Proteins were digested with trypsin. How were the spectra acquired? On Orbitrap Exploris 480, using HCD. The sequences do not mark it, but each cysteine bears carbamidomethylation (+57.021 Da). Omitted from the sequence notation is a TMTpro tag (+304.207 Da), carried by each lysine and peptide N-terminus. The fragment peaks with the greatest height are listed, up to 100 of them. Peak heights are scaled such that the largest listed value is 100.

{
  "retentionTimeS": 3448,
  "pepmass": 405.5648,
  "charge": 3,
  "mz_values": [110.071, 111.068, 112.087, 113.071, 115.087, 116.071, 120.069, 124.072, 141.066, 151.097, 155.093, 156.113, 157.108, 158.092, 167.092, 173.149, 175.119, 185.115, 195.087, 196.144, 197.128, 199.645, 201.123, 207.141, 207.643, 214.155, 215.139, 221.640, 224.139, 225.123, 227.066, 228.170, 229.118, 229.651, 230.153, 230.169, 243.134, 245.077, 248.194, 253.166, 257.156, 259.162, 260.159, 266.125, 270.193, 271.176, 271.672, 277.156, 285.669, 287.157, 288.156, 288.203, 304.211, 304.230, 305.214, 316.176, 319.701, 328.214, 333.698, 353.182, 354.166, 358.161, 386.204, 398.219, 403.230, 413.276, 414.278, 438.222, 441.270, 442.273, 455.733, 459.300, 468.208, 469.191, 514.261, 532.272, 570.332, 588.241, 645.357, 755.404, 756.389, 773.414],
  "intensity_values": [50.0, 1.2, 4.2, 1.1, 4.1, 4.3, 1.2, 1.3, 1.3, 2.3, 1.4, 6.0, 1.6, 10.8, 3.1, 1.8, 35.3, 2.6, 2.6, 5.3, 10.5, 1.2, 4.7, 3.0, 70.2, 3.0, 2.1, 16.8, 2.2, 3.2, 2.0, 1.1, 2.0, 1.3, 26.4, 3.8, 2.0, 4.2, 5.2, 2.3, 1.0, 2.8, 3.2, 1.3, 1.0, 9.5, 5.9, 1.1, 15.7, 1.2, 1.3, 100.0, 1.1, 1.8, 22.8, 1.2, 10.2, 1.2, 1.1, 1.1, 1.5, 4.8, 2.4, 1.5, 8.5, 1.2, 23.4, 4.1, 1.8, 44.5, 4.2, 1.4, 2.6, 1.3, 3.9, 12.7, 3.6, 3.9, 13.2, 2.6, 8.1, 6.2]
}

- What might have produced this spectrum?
  - HQLEDLR (0.99)

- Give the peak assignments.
  imm(H) (110.071), imm(R-NH3) (112.087), y1-H2O (157.108), y1-NH3 (158.092), y1 (175.119), internal DL-CO (201.123), internal LE-CO (215.139), b1++ (221.640), internal LE-H2O (225.123), internal ED-H2O (227.066), internal DL (229.118), internal LE (243.134), internal ED (245.077), y2-H2O (270.193), y2-NH3 (271.176), b2-NH3++ (277.156), b2++ (285.669), y2 (288.203), whole tag (305.214), b3-NH3++ (333.698), internal LED (358.161), y3-NH3 (386.204), b4-NH3++ (398.219), y3 (403.230), a1 (414.278), b1 (442.273), b5-NH3++ (455.733), y4-H2O (514.261), y4 (532.272), b2 (570.332), y5 (645.357), y6-H2O (755.404), y6-NH3 (756.389), y6 (773.414)

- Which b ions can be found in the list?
  b1 and b2.